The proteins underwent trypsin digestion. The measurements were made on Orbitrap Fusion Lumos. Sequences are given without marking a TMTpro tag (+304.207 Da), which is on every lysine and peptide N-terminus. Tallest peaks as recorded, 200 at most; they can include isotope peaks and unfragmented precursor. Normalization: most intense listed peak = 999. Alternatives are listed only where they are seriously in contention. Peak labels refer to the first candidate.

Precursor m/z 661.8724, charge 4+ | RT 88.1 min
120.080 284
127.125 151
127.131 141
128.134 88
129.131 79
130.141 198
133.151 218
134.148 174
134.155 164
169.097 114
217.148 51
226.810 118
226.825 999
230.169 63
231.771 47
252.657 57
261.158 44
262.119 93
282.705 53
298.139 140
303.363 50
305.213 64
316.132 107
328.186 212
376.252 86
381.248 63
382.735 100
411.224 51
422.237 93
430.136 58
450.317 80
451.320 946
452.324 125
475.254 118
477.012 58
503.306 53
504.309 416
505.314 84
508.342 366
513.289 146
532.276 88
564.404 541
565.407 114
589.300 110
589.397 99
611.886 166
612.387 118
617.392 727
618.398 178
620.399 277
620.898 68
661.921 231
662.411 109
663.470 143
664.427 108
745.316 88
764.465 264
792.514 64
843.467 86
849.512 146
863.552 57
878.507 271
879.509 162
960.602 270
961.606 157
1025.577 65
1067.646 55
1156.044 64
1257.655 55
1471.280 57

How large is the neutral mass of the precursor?
By the relation M = (m/z − 1.00728) × 4, M is 2643.460 Da.

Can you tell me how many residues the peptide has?
19 amino acid residues.

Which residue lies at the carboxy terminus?
Lysine, i.e. K.

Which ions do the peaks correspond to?
Imm-F 120.08, reporter 127.13, reporter 127.13, reporter 128.13, reporter 129.13, reporter 130.14, reporter 133.15, reporter 134.15, reporter 134.16, internal PA 169.10, internal IF 261.16, internal FN 262.12, y2++ 282.71, internal PAE 298.14, cleaved tag 305.21, internal PAM[Oxidation] 316.13, b1 376.25, internal LPAE 411.22, y1 451.32, y1 iso1 452.32, b2 504.31, b2 iso1 505.31, y2 564.40, y2 iso1 565.41, a3 589.40, b3 617.39, b3 iso1 618.40, b4 764.47, y4 792.51, y5 863.55, b5 878.51, b5 iso1 879.51, y6 960.60, y6 iso1 961.61, b6 1025.58

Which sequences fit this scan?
{"AQIFNFSSGPAM[Oxidation]LPAEVLK": 0.99}

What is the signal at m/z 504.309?
For m/z 504.309, the assignment is b2: the first 2 residues (AQ), charge 1+.